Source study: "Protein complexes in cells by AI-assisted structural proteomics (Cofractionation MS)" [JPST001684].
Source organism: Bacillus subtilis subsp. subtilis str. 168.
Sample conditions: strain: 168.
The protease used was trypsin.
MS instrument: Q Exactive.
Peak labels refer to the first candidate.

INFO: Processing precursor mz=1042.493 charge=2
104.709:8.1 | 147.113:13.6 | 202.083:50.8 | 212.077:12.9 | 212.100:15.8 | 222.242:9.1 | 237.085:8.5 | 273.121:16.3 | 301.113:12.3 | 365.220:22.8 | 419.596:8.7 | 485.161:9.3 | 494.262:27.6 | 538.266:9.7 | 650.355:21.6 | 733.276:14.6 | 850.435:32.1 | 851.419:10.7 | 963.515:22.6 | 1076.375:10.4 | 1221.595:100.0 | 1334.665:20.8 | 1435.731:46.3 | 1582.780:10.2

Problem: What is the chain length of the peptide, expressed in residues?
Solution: Number of residues: 19.

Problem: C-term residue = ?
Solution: Lysine, written K.

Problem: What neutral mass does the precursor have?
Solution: 2082.971 Da, the result of (m/z minus 1.00728) times 2.

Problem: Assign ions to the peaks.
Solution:
147.113 y1+ +K
365.220 y3+ +FA
494.262 y4+ +E
650.355 y6+ +GV
850.435 y8+ +AE
963.515 y9+ +I
1221.595 y11+ +EE
1334.665 y12+ +I
1435.731 y13+ +T
1582.780 y14+ +F
202.083 b2+ +SN
273.121 b3+ +A
538.266 y10-NH3++
485.161 b5-NH3+
733.276 b7-NH3+
301.113 int(NAD)

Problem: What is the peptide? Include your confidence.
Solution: SNADNFTIEEIAEGVEFAK (very high, 99%)

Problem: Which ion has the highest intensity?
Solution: m/z 1221.595 is assigned as y11+, that is, the last 11 residues (EEIAEGVEFAK), charge 1+.

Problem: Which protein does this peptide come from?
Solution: tRNA hydroxylation protein P1 (trhP1, O32034), residues 56 to 74.

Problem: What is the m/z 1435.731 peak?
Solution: The peak at m/z 1435.731 is the ion y13+, which here means the last 13 residues (TIEEIAEGVEFAK), charge 1+.